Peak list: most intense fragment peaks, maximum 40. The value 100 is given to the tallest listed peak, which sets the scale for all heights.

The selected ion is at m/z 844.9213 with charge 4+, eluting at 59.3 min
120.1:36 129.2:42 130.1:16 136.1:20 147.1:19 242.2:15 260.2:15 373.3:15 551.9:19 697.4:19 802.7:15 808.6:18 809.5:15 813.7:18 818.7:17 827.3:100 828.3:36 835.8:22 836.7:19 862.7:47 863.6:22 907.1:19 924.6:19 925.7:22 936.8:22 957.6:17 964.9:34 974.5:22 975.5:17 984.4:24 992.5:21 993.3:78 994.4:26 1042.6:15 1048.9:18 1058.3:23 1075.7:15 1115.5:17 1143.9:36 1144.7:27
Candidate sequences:
- EKYGIDATNVGDEGGFAPNIQENREGLELLK 0.90
Mods: none; Chemical formula: C146H230N40O52; Calculated monoisotopic mass: 3375.6583 Da; Explained intensity: 54%; Backbone bonds with an ion: 10 of 30; Precursor neutral mass: 3375.656 Da
Annotated peaks:
  120.1 F immonium
  129.2 y1-H2O
  136.1 Y immonium
  147.1 y1
  242.2 y2-H2O
  260.2 y2
  373.3 y3
  827.3 b16++ or y14++
  862.7 y15++
  957.6 y8
  964.9 y17++
  974.5 b9-H2O
  975.5 b9-H2O 13C
  992.5 b9
  993.3 y18++
  1115.5 y20++
  1143.9 y21++

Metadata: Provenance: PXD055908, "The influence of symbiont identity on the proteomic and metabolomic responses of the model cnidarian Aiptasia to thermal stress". The sample was sourced from Exaiptasia diaphana. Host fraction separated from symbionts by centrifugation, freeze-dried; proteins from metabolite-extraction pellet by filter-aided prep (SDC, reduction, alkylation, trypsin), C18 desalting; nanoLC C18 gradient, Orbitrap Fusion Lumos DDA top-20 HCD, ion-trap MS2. Recorded for this sample: material: host tissue fraction (symbionts removed). The digestion used trypsin. MS/MS on Orbitrap Fusion Lumos, fragmentation by HCD. The fragment scans are low resolution (about ±0.5 m/z).